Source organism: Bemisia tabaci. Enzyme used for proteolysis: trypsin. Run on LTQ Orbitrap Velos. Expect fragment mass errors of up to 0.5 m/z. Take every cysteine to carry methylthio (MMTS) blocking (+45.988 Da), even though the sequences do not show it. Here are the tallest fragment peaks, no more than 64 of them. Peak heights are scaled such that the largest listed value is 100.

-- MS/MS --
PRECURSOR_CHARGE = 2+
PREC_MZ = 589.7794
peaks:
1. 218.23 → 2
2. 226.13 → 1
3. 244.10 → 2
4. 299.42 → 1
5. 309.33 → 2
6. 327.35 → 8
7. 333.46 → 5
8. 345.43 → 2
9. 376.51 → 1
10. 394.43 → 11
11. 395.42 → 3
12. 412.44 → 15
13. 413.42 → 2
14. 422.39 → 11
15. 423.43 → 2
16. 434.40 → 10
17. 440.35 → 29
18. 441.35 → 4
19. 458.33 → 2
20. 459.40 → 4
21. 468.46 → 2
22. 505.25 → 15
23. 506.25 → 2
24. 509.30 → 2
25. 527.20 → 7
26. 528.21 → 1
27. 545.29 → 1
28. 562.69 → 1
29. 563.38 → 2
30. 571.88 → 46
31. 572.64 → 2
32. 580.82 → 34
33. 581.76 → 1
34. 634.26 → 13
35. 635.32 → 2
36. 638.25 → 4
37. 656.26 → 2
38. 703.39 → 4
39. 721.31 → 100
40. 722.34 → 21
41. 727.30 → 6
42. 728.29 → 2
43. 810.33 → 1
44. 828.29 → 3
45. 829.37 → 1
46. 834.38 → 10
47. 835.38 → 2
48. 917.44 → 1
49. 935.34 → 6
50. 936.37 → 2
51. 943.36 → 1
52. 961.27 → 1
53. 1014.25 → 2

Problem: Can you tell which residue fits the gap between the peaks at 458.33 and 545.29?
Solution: Measured gap 86.96 versus residue mass 87.03: a match to serine (S).

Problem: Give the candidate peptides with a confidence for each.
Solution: ENTISEATDAK
Reliability: almost certain, 99%

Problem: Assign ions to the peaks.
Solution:
721.31	y7
580.82	precursor-H2O++
440.35	b4-H2O
722.34	y7 iso1
505.25	y5
634.26	y6
434.40	y4
834.38	y8
327.35	b3-H2O
527.20	b5-H2O
935.34	y9
727.30	b7-H2O
703.39	y7-H2O
828.29	b8-H2O
458.33	b4
936.37	y9 iso1
835.38	y8 iso1
468.46	y9++
244.10	b2
506.25	y5 iso1
635.32	y6 iso1
545.29	b5

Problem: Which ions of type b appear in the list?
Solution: b2, b4 and b5.

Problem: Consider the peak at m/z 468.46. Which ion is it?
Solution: The signal at m/z 468.46 corresponds to y9++, namely the last 9 residues (TISEATDAK), charge 2+.

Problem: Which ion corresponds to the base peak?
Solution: m/z 721.31: y7, the last 7 residues (SEATDAK), charge 1+.

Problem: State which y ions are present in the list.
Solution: y4, y5, y6, y7, y8 and y9.